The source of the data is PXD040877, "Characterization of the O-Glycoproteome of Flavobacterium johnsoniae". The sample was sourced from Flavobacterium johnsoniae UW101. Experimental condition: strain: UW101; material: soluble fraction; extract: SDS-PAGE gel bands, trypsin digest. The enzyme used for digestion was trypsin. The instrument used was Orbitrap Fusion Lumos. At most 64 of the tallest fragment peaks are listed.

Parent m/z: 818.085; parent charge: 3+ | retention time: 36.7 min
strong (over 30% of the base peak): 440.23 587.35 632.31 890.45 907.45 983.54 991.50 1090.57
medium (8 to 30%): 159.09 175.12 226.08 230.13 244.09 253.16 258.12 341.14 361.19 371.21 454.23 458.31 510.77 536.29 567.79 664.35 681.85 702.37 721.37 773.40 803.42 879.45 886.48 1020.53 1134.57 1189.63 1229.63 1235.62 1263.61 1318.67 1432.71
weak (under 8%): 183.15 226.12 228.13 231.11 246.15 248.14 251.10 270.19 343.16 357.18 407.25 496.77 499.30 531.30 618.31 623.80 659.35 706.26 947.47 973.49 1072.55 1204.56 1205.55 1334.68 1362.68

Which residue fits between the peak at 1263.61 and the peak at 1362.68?
With a residue mass of 99.07, valine (V) matches the gap of 99.07.

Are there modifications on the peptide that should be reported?
No, nothing to report.

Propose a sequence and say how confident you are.
IRHEQGWINEVVTSTDELVAR (confident, 99%)

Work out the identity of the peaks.
imm. W 159.09 | y1 175.12 | int(NE-H2O) 226.08 | int(IN) 228.13 | int(NE) 244.09 | y2 246.15 | b2-NH3 253.16 | b2 270.19 | int(NEV) 343.16 | int(INE) 357.18 | b6^2+ 361.19 | b3 407.25 | b7^2+ 454.23 | y4 458.31 | b8^2+ 510.77 | b4 536.29 | b9^2+ 567.79 | y5 587.35 | b10-NH3^2+ 623.80 | b10^2+ 632.31 | b5 664.35 | b11^2+ 681.85 | y6 702.37 | b6 721.37 | y14^2+ 773.40 | y7 803.42 | a7 879.45 | y8 890.45 | b7 907.45 | y9-H2O 973.49 | y9 991.50 | b8 1020.53 | y10-H2O 1072.55 | y10 1090.57 | b9 1134.57 | y11 1189.63 | a10 1235.62 | b10 1263.61 | y12 1318.67 | a11 1334.68 | b11 1362.68 | y13 1432.71

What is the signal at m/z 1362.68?
The peak at m/z 1362.68 comes from b11, that is, the first 11 residues (IRHEQGWINEV), charge 1+.

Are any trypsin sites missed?
n = 1; after R2.

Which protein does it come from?
Urocanate hydratase (hutU, A5FIN3), residues 276 to 296.